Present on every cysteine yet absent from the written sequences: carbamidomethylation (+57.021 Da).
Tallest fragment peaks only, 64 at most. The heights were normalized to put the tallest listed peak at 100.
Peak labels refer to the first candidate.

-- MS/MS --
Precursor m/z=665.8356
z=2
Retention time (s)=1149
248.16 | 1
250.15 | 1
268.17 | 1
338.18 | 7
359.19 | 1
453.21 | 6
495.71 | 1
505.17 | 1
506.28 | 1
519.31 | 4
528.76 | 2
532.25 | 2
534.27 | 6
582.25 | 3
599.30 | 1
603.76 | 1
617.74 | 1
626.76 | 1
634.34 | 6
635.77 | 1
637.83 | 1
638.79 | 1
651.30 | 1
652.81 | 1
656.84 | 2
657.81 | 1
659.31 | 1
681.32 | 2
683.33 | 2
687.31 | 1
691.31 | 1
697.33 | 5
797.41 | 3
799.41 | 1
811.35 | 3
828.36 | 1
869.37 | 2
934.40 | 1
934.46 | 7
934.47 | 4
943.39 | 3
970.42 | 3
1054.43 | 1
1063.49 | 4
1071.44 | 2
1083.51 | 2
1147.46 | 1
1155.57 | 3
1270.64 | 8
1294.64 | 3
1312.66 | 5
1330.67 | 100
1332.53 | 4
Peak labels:
248.16	y2 +TK
519.31	y5 +GTI
634.34	y6 +N[Deamidated]
797.41	y7 +Y
934.46	y8 +H
1063.49	y9 +E
532.25	y9^2
268.17	b3 +GPL
534.27	b5 +EH
697.33	b6 +Y
869.37	b8 +N[Deamidated]G
970.42	b9 +T
1083.51	b10 +I
250.15	b3-H2O
656.84	p-H2O^2
1330.67	p
Hits:
* GPLEHYN[Deamidated]GTITK	very strong, 99%
Modifications: deamidation on N7
Elemental formula: C59H91N15O20
Calculated monoisotopic mass: 1329.6565 Da
Intensity explained: 64%
Cleavages seen: 8 of 11
Protein: DUF992 domain-containing protein (BruAb1_0727, Q57E32)
Protein's organism: Brucella abortus
Precursor neutral mass: 1329.657 Da
Order taken from the database: G1-L3, T11-K12

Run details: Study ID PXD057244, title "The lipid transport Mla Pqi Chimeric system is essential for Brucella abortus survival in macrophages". Source species: Brucella abortus. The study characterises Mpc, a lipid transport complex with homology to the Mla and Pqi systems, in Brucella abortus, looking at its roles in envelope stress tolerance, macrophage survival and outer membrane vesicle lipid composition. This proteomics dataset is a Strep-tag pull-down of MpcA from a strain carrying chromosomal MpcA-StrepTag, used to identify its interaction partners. Recorded for this sample: material: cell lysate; extract: Strep-tag affinity pull-down of MpcA (MagStrep XT beads). Enzymatic digestion was performed using trypsin. Which instrument? timsTOF Pro.